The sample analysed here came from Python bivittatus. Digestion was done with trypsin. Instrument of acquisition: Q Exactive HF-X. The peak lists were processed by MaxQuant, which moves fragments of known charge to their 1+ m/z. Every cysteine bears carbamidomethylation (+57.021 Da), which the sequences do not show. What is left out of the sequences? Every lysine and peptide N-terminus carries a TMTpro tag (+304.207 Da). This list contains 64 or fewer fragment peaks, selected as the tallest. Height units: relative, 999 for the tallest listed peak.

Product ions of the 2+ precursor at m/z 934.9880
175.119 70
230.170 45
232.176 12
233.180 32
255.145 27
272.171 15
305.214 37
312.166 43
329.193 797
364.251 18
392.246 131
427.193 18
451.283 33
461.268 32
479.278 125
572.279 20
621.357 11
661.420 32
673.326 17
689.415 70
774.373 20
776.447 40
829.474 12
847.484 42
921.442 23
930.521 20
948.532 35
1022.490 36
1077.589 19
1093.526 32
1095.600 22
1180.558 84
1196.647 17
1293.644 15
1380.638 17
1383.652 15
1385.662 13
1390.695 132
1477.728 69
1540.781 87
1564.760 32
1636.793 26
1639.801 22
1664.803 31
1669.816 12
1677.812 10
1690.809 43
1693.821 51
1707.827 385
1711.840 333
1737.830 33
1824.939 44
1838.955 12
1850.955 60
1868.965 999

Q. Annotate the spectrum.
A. y1 (175.119), y2-NH3 (255.145), y2 (272.171), whole tag (305.214), y3-NH3 (312.166), y3 (329.193), a1 (364.251), b1 (392.246), y4-NH3 (427.193), a2 (451.283), b2-H2O (461.268), b2 (479.278), y6 (572.279), a4 (661.420), y7 (673.326), b4 (689.415), y8 (774.373), b5 (776.447), b6-H2O (829.474), b6 (847.484), y9 (921.442), b7-H2O (930.521), b7 (948.532), y10 (1022.490), b8-H2O (1077.589), y11 (1093.526), b8 (1095.600), y12 (1180.558), b9 (1196.647), y13 (1293.644), y14 (1390.695), y15 (1477.728), b13 (1540.781), prec (1868.965)

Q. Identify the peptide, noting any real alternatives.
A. SSPISATFTTGADGPR
Chance of being right: 0.99

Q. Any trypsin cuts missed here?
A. Missed sites: 0.

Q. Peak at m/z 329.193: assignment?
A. At m/z 329.193: y3, corresponding to the last 3 residues (GPR), charge 1+.

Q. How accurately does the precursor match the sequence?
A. Expected m/z 934.9873; deviation +0.7 ppm.